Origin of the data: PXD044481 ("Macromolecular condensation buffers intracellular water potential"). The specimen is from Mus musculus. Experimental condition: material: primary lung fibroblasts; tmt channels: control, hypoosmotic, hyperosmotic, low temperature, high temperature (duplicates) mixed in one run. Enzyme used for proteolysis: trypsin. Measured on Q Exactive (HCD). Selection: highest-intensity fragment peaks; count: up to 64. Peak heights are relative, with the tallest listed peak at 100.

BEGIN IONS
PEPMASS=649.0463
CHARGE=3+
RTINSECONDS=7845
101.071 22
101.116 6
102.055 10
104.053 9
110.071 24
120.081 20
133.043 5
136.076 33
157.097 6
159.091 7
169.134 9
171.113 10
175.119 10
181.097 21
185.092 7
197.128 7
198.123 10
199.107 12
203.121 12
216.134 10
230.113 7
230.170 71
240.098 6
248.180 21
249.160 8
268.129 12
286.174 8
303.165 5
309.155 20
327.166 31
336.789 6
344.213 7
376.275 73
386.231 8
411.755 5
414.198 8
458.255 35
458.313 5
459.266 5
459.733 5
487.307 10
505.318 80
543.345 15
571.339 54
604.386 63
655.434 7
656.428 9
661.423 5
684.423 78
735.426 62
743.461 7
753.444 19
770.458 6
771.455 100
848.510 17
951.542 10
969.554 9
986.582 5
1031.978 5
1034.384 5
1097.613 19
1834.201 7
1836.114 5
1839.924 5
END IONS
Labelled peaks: 376.275 [y1] | 505.318 [y2] | 604.386 [y3] | 735.426 [y4] | 848.510 [y5] | 344.213 [b1] | 458.255 [b2] | 571.339 [b3] | 684.423 [b4] | 771.455 [b5] | 969.554 [b7] | 1097.613 [b8] | 487.307 [y2-H2O] | 753.444 [b5-H2O] | 951.542 [b7-H2O] | 543.345 [a3] | 656.428 [a4] | 743.461 [a5] | 157.097 [int SP-CO] | 171.113 [int PT-CO] | 181.097 [int PT-H2O] | 185.092 [int SP] | 199.107 [int PT] | 230.113 [int TQ] | 309.155 [int PTQ-H2O] | 327.166 [int PTQ] | 414.198 [int SPTQ] | 101.071 [Q immonium] | 102.055 [E immonium] | 104.053 [M immonium] | 230.170 [tag ion]
Peptide candidates:
#1 [+229.1629]-NNLLSPTQIMVEK[+229.1629] [very high]
Mods: a TMT 6/10/11-plex tag on the N-terminus and a TMT 6/10/11-plex tag on K13; Monoisotopic mass: 1944.1120 Da; Precursor mass error: +2.6 ppm; Share of listed intensity explained: 75%; Backbone bonds with an ion: 11 of 12; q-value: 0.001; Protein: RCC1 and BTB domain-containing protein 1 (Rcbtb1, Q6NXM2); Position in protein: 271-283; Taxon: Mus musculus; Measured neutral mass: 1944.117 Da